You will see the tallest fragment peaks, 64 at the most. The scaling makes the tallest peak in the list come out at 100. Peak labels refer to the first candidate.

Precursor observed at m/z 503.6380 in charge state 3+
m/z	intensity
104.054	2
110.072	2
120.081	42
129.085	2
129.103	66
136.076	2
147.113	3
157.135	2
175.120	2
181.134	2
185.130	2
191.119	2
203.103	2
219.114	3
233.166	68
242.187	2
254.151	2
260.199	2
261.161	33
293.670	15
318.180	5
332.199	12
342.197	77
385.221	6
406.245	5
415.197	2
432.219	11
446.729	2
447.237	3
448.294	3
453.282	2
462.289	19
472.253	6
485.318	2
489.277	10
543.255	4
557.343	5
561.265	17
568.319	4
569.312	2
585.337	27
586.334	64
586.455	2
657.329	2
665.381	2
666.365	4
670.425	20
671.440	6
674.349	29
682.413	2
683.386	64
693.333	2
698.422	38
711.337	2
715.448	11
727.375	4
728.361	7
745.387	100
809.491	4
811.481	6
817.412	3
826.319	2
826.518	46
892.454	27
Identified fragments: 175.12 y1; 242.19 int. IK; 293.67 y6++; 342.20 y7++; 385.22 b3; 406.25 y8++; 453.28 b8-H2O++; 462.29 b8++; 472.25 b4; 489.28 y5; 557.34 a5; 569.31 y6-NH3; 585.34 b5; 586.33 y6; 665.38 y7-H2O; 666.37 y7-NH3; 670.43 a6; 683.39 y7; 698.42 b6; 809.49 b7-NH3; 811.48 y8; 826.52 b7
Interpretation: RLDSLIKPPGSLGR
ID confidence: 99%
PTMs: none
Molecular formula: C66H117N21O19
Precursor mass error: +5.8 ppm
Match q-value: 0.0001
Precursor neutral mass: 1507.892 Da
Order not fixed by the main ion series: R1-D3, G10-G13

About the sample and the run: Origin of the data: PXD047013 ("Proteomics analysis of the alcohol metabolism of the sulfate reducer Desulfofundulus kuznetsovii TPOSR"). The sample was obtained from Desulfofundulus sp. TPOSR. Enzyme used for proteolysis: trypsin. Setup: Orbitrap Exploris 480, HCD.